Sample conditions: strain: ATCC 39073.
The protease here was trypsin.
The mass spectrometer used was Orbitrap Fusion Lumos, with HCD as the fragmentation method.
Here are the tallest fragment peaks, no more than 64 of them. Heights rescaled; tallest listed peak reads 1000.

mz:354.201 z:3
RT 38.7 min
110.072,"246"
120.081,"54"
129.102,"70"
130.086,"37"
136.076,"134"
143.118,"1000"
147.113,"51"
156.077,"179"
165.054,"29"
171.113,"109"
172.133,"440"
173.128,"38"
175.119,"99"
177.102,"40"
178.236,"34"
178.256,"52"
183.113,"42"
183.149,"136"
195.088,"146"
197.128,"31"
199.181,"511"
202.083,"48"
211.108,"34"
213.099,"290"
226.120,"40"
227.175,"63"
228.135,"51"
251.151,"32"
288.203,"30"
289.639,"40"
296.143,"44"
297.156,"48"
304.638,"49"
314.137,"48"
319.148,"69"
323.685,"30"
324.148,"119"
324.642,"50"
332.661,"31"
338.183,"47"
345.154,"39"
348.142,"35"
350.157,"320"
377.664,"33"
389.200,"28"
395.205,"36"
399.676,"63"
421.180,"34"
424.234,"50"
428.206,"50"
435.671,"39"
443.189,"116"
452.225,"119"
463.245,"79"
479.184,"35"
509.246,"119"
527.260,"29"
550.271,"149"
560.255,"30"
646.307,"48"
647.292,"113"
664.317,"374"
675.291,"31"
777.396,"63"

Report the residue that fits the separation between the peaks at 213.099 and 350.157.
A gap of 137.058 fits histidine (H), residue mass 137.059.

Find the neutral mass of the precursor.
1059.581 Da [(m/z − 1.00728) × 3].

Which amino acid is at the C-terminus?
It is histidine (H).

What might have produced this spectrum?
GLLINSLHGH [near certain]

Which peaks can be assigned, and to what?
110.072 [imm. H]; 143.118 [a2]; 156.077 [y1]; 171.113 [b2]; 195.088 [y2-H2O]; 199.181 [internal-LL-CO]; 202.083 [internal-NS]; 213.099 [y2]; 227.175 [internal-LL]; 228.135 [internal-IN]; 251.151 [internal-LH]; 324.148 [y6-NH3^2]; 332.661 [y6^2]; 338.183 [internal-SLH]; 350.157 [y3]; 389.200 [y7^2]; 395.205 [internal-SLHG]; 452.225 [internal-NSLH]; 463.245 [y4]; 550.271 [y5]; 646.307 [y6-H2O]; 647.292 [y6-NH3]; 664.317 [y6]; 777.396 [y7]

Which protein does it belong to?
Acetylornithine aminotransferase (argD, Q2RG65), residues 358 to 367; number of other genes with the same peptide: 1.

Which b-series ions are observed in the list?
b2.

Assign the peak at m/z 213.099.
m/z 213.099 = y2; the last 2 residues (GH), charge 1+.